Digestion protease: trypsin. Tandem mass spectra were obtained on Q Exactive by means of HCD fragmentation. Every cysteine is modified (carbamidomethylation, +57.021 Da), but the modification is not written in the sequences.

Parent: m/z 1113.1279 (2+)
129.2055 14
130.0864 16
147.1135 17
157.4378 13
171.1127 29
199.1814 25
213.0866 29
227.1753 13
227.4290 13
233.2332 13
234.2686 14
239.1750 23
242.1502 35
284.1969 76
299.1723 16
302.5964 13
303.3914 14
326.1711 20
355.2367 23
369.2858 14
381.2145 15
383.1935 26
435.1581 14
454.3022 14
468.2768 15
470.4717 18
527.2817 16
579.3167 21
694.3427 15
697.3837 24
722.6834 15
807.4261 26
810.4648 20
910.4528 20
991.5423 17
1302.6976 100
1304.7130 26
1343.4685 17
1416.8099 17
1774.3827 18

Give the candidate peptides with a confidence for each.
VALIDQGLIPDVAILDADFVK 99%

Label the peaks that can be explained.
* 147.1135 = y1
* 579.3167 = y5
* 694.3427 = y6
* 807.4261 = y7
* 991.5423 = y9
* 1302.6976 = y12
* 171.1127 = b2
* 284.1969 = b3
* 697.3837 = b7
* 810.4648 = b8
* 130.0864 = y1-17
* 199.1814 = internal LI-28
* 213.0866 = internal PD
* 227.1753 = internal LI
* 299.1723 = internal QGL
* 326.1711 = internal IPD
* 383.1935 = internal PDVA

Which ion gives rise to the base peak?
Identity of m/z 1302.6976: y12 - the last 12 residues (PDVAILDADFVK), charge 1+.

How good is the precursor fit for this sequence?
The computed m/z is 1113.1250; the error is therefore +2.6 ppm.

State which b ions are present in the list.
b2, b3, b7 and b8.

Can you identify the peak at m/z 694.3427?
The identity of the m/z 694.3427 peak is y6: the last 6 residues (DADFVK), charge 1+.